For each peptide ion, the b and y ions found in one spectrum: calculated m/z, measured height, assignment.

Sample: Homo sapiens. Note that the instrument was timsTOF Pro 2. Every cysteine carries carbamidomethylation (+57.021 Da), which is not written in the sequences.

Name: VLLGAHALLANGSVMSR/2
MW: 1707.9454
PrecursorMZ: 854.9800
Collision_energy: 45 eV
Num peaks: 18
383.265 42 b4
454.302 36 b5
492.260 52 y4
591.361 47 b6
636.313 47 y6
662.398 44 b7
750.356 43 y7
775.482 52 b8
821.393 50 y8
888.567 100 b9
934.477 15 y9
959.604 35 b10
1047.562 44 y10
1118.599 52 y11
1255.658 28 y12
1326.695 48 y13
1383.716 26 y14
1447.809 27 b15

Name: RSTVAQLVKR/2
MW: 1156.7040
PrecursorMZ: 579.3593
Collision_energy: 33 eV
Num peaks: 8
515.294 67 b5
643.352 10 b6
714.462 63 y6
756.436 100 b7
855.505 61 b8
914.578 49 y8
983.600 98 b9
1001.610 64 y9

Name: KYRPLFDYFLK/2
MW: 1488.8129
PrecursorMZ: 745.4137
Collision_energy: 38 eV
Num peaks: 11
407.265 61 y3
448.267 62 b3
570.329 55 y4
685.356 100 y5
805.472 9 b6
832.424 61 y6
920.499 49 b7
1083.562 31 b8
1198.662 25 y9
1230.631 41 b9
1343.715 62 b10

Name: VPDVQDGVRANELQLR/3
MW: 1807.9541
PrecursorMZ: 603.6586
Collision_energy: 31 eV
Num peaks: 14
312.155 41 b3
411.224 46 b4
578.333 53 y10++
635.847 80 y11++
654.309 52 b6
658.388 29 y5
699.876 68 y12++
711.331 27 b7
749.410 46 y13++
761.386 64 b14++
772.431 19 y6
806.924 87 y14++
843.468 13 y7
855.450 100 y15++

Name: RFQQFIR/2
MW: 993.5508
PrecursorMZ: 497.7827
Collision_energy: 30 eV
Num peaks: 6
432.235 100 b3
560.294 81 b4
691.389 96 y5
707.362 40 b5
820.446 87 b6
838.457 38 y6

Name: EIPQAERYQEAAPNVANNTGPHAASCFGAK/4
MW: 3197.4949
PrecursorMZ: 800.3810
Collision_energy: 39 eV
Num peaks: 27
474.721 45 y9++
523.248 16 y10++
539.282 39 b5
551.759 45 y11++
602.282 55 y12++
659.304 100 y13++
668.325 39 b6
693.836 31 b12++
716.325 60 y14++
740.340 83 y7
742.362 13 b13++
751.844 44 y15++
801.378 46 y16++
811.377 14 y8
858.400 57 y17++
906.926 32 y18++
941.458 21 b17++
942.445 42 y19++
948.436 60 y9
977.963 46 y20++
987.489 43 b8
1042.484 42 y21++
1045.488 25 y10
1102.510 27 y11
1315.628 14 b11
1386.665 25 b12
1389.138 16 b26++

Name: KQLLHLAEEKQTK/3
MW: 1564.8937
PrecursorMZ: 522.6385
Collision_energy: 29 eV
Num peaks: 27
310.698 35 b5++
367.240 49 b6++
376.219 5 y3
402.758 46 b7++
417.222 50 y7++
467.279 48 b8++
473.764 37 y8++
483.329 27 b4
504.314 45 y4
531.801 31 b9++
542.293 49 y9++
595.848 61 b10++
598.835 57 y10++
620.388 27 b5
633.357 66 y5
655.377 37 y11++
659.878 100 b11++
710.401 38 b12++
719.407 79 y12++
733.472 18 b6
762.399 27 y6
833.436 71 y7
933.552 48 b8
946.520 11 y8
1062.594 37 b9
1083.579 18 y9
1196.663 9 y10

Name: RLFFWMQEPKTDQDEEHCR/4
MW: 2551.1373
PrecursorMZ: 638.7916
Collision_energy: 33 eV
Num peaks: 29
301.129 60 y4++
335.150 61 y2
365.650 100 y5++
375.708 74 b5++
417.261 47 b3
441.228 40 b6++
472.209 81 y3
487.193 28 y7++
564.329 51 b4
595.231 74 y9++
601.251 71 y4
659.278 42 y10++
707.804 82 y11++
730.294 41 y5
750.409 67 b5
772.326 26 y12++
790.390 58 b12++
836.355 57 y13++
845.321 90 y6
881.449 56 b6
911.933 68 b14++
973.379 38 y7
976.454 74 b15++
1009.508 42 b7
1088.406 19 y8
1138.550 44 b8
1189.454 38 y9
1317.549 39 y10
1414.602 38 y11

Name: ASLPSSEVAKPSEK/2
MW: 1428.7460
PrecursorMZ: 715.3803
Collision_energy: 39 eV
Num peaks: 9
460.240 34 y4
588.335 52 y5
659.372 51 y6
887.483 52 y8
970.520 54 b10
974.515 19 y9
1061.547 100 y10
1158.600 32 y11
1283.648 23 b13